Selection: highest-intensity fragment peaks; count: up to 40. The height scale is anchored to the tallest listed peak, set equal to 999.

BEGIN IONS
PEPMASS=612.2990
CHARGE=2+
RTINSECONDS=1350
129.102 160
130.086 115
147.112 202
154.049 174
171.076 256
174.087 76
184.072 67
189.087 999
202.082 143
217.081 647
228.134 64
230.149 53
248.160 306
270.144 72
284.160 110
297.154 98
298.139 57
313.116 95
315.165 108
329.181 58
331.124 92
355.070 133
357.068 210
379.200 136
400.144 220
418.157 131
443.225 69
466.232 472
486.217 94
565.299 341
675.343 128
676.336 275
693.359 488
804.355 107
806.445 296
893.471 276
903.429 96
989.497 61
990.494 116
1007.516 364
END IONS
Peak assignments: a2+ = 189.087; b2+ = 217.081; y6+ = 693.359; y4+ = 466.232; y9+ = 1007.516; y5+ = 565.299; y2+ = 248.160; y7+ = 806.445; y8+ = 893.471; y6-NH3+ = 676.336; b4-H2O+ = 400.144; y1+ = 147.112; y1-H2O+ = 129.102; internal NS = 202.082; y3+ = 379.200; b4+ = 418.157; y6-H2O+ = 675.343; y9-NH3+ = 990.494; y1-NH3+ = 130.086; internal NSI = 315.165; internal NSI-H2O = 297.154; b3-H2O+ = 313.116; b3+ = 331.124; internal NS-CO = 174.087; internal NSIQ = 443.225; internal NS-H2O = 184.072; internal QV = 228.134; y9-H2O+ = 989.497; internal SIQ = 329.181; y2-H2O+ = 230.149
Top candidate: SENSIQVSMTK, probability 99%
Modifications: none
Chemical formula: C49H86N14O20S
Bonds covered: 9 of 10
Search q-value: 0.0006

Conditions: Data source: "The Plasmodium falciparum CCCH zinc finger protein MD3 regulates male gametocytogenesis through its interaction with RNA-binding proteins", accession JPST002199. Sample conditions: organism: Plasmodium falciparum. Proteins were proteolysed with trypsin. These are HCD spectra.